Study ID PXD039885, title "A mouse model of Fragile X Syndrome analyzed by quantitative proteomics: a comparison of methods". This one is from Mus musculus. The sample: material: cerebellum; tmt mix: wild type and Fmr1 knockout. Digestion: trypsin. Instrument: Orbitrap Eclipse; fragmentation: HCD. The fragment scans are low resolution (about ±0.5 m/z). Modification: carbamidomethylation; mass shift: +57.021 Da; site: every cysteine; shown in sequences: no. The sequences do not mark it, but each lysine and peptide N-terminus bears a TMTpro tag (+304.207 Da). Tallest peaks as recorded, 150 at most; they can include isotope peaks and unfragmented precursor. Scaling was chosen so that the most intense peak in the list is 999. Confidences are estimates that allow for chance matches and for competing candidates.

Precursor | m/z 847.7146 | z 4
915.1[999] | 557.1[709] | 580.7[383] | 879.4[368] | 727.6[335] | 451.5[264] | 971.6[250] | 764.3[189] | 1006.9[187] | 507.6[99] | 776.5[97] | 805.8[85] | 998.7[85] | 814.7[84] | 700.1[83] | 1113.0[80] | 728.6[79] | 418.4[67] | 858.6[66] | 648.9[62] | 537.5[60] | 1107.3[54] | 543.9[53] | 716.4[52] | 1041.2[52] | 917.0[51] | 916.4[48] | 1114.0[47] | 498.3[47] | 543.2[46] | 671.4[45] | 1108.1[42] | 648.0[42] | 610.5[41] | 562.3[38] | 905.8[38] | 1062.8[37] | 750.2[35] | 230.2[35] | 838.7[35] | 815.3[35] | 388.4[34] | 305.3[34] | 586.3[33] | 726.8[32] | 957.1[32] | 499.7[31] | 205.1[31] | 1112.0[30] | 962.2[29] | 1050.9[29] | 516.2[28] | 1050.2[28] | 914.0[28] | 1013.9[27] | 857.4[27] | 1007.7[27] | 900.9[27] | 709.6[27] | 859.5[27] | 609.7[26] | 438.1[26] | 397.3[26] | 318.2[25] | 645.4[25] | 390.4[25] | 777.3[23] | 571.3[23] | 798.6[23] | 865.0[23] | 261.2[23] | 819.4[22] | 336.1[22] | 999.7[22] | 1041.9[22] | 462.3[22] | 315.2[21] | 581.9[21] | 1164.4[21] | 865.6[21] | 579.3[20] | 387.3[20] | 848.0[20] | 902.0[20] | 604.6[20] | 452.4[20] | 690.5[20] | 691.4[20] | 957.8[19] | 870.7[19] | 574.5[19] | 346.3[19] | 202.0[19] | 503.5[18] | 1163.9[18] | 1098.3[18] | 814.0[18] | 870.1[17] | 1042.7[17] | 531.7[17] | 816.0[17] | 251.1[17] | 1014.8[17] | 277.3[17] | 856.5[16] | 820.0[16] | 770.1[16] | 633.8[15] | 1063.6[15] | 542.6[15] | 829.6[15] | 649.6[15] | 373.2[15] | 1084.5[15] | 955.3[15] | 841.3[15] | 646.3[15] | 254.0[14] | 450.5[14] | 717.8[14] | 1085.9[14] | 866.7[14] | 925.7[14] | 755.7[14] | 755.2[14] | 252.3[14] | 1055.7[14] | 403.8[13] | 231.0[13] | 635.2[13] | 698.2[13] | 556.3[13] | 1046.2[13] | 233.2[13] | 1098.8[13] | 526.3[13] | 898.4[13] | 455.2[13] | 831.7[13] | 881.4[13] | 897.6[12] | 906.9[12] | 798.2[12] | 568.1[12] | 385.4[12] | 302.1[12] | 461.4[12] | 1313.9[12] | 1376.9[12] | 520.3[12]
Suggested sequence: IYKVPSTETEALASNLM(+15.99)GMFEK
Conf.: 95%
Monoisotopic mass: 3386.8287 Da; Mass error: +0.2 ppm; Matched intensity: 43%; Bonds covered: 14 of 21; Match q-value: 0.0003; Source protein: Rab GDP dissociation inhibitor alpha (Gdi1, P50396); Protein positions: 116-137; Organism: Mus musculus; Precursor neutral mass: 3386.829 Da
Matched peaks: 390.4 a1+, 418.4 b1+, 451.5 y1+, 452.4 y1+ isotope, 507.6 b3++, 557.1 b4++, 580.7 y2+, 709.6 y3-H2O+, 727.6 y3+, 728.6 y3+ isotope, 764.3 b8++, 805.8 b9-H2O++, 814.7 b9++, 858.6 y4+, 859.5 y4+ isotope, 879.4 b10++, 1006.9 b13++, 1013.9 b3+, 1014.8 b3+ isotope, 1050.2 b14++, 1062.8 y6+, 1107.3 b15++, 1113.0 b4+, 1114.0 b4+ isotope